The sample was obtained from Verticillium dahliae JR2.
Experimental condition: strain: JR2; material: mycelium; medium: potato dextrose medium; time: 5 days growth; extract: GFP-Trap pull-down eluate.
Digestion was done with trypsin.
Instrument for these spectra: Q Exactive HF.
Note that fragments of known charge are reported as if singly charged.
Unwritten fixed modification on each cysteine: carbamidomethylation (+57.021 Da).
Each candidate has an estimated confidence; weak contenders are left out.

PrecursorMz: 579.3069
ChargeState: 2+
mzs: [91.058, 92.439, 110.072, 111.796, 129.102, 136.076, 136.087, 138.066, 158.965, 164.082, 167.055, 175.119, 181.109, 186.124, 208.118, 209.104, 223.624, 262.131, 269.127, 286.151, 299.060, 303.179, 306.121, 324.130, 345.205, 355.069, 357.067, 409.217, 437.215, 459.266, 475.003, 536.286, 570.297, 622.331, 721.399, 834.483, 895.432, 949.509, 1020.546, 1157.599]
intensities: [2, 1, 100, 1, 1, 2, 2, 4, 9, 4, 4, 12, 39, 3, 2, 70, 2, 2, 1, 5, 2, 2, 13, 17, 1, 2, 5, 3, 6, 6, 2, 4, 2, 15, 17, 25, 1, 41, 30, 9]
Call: HADIVYGVQR
Confidence in the match: 99%
Close rivals: none in contention
Formula: C51H80N16O15 | Intensity explained: 89% | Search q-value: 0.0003 | Source protein: RFX-type winged-helix domain-containing protein (BJF96_g1402, A0A2J8E2X3) | Species: Verticillium dahliae | Order not fixed by the main ion series: G7-V8
Peak assignments: 110.072 is immonium H, 209.104 is b2, 949.509 is y8, 181.109 is a2, 1020.546 is y9, 834.483 is y7, 324.130 is b3, 721.399 is y6, 622.331 is y5, 306.121 is b3-H2O, 175.119 is y1, 1157.599 is prec, 459.266 is y4, 437.215 is b4, 286.151 is y2-NH3, 536.286 is b5, 409.217 is a4, 303.179 is y2, 570.297 is prec-H2O 2+, 136.076 is immonium Y